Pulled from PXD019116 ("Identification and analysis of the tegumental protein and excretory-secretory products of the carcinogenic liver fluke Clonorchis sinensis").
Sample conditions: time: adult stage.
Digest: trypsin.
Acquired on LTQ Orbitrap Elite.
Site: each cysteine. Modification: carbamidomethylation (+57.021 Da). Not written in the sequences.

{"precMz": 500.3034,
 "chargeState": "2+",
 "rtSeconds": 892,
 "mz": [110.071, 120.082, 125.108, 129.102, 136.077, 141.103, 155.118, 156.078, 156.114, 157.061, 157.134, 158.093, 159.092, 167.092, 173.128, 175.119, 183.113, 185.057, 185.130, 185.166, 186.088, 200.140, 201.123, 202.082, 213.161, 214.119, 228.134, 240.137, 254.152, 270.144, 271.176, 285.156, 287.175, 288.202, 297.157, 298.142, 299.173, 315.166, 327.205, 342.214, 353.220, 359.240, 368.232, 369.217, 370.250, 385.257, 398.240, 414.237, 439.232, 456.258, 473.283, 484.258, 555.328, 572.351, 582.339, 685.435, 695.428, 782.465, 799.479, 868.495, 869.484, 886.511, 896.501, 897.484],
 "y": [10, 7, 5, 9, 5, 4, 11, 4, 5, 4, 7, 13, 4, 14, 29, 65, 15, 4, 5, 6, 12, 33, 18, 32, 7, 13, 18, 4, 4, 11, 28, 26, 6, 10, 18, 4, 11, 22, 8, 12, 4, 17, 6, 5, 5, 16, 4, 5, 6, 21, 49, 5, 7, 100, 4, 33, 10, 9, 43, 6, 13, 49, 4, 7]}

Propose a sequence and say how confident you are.
1. LSNIVNAIR: near certain, 99%

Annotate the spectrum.
157.134 (internal AI-28) | 158.093 (y1-17) | 173.128 (a2) | 175.119 (y1) | 183.113 (b2-18) | 185.130 (internal AI) | 185.166 (internal IV-28) | 186.088 (internal NA) | 200.140 (internal NI-28) | 201.123 (b2) | 202.082 (internal SN) | 213.161 (internal IV) | 214.119 (internal VN) | 228.134 (internal NI) | 271.176 (y2-17) | 285.156 (internal VNA) | 288.202 (y2) | 297.157 (b3-18) | 298.142 (b3-17) | 299.173 (internal NAI) | 315.166 (b3) | 327.205 (internal NIV) | 342.214 (y3-17) | 359.240 (y3) | 398.240 (internal IVNA) | 414.237 (internal SNIV) | 456.258 (y4-17) | 473.283 (y4) | 555.328 (y5-17) | 572.351 (y5) | 685.435 (y6) | 799.479 (y7) | 868.495 (y8-18) | 869.484 (y8-17) | 886.511 (y8)

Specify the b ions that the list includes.
b2 and b3.

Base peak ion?
At m/z 572.351: y5, corresponding to the last 5 residues (VNAIR), charge 1+.